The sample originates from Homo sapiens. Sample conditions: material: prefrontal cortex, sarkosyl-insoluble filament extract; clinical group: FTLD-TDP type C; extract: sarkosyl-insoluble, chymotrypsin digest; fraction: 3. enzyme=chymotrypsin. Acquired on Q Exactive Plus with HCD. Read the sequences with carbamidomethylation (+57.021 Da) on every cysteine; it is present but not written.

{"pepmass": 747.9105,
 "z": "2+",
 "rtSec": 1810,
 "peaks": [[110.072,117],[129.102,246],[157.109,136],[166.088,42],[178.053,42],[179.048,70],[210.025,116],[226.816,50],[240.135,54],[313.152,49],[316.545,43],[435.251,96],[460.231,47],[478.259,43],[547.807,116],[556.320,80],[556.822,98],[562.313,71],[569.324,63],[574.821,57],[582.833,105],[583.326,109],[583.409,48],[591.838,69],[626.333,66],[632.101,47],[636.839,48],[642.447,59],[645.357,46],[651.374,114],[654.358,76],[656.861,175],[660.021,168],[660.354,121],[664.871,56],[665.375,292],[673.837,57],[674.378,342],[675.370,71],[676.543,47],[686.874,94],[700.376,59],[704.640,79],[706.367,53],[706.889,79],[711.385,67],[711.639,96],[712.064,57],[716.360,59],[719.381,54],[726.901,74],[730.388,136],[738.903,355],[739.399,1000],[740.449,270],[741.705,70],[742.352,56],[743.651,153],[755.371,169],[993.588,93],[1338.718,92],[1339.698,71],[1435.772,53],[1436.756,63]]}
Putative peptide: RKIARDEGGKAFF (98%)
Chemical formula: C67H107N21O18
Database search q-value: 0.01
Organism: Homo sapiens
Peak annotations: 739.40 is prec-NH3^2, 738.90 is prec-H2O^2, 665.38 is b12^2, 740.45 is b6, 656.86 is b12-NH3^2, 755.37 is y7, 547.81 is b10-NH3^2, 583.33 is b11-NH3^2, 582.83 is b11-H2O^2, 556.82 is b10^2+i, 435.25 is b7^2, 1338.72 is y12, 556.32 is b10^2, 591.84 is b11^2, 626.33 is y6, 313.15 is y2, 166.09 is y1